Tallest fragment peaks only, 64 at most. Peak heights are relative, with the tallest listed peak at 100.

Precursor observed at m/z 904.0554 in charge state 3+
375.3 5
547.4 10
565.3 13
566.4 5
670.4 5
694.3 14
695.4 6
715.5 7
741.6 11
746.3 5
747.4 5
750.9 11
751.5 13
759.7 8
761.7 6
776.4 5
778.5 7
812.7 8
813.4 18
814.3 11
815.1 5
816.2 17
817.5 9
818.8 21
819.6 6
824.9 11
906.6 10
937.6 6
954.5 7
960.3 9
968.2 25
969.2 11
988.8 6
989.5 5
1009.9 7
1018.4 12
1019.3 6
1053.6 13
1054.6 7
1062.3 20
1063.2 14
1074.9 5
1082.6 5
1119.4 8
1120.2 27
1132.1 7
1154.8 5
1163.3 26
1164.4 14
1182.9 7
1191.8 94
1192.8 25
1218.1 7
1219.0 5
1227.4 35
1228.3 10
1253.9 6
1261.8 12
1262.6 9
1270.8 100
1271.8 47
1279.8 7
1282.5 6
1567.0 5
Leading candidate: AVSAGSDSTCFVLETGEMKCM(+15.99)GDNNK
Confidence: moderate, 65%
Competing matches: AVSAGSDSTCFVLETGEM(+15.99)KCMGDNNK - very weak, 20%
The doubt is over which residue is modified.
Protein: Putative UVB-resistance protein (Bd2486, Q6MKB8)
Residues: 1085-1110
Measured neutral mass: 2709.144 Da
Ions assigned under the best match:
  375.3 y3
  547.4 y5
  694.3 y6
  695.4 y6 iso1
  776.4 b9
  818.8 b17-H2O²⁺ or y23³⁺
  968.2 y17²⁺
  1018.4 y18²⁺
  1062.3 y19²⁺
  1082.6 b21²⁺
  1119.4 y20²⁺
  1163.3 y21²⁺
  1191.8 y22²⁺
  1218.1 y23-H2O²⁺
  1227.4 y23²⁺
  1261.8 y24-H2O²⁺
  1270.8 y24²⁺
  1282.5 b25²⁺

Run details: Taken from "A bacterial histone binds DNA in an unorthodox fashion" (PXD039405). The study tests whether the histone-fold protein Bd0055 is an abundant chromatin component in the predatory bacterium Bdellovibrio bacteriovorus. Label-free proteomics was done on whole cell extracts of attack-phase cells and on sucrose-gradient fractions (soluble top fraction versus nucleoid fraction) to measure protein abundance and nucleoid enrichment. This deposit holds whole cell extract runs and top-fraction runs, each in duplicate. Conditions of this sample: organism: Bdellovibrio bacteriovorus; material: cells; extract: sucrose gradient top fraction (soluble cytosolic proteins); method: LTQ Orbitrap Velos, CID, 120 min stepped gradient. Digestion was done with trypsin. Fragmentation mode: CID. Fragment tolerance: 0.5 m/z.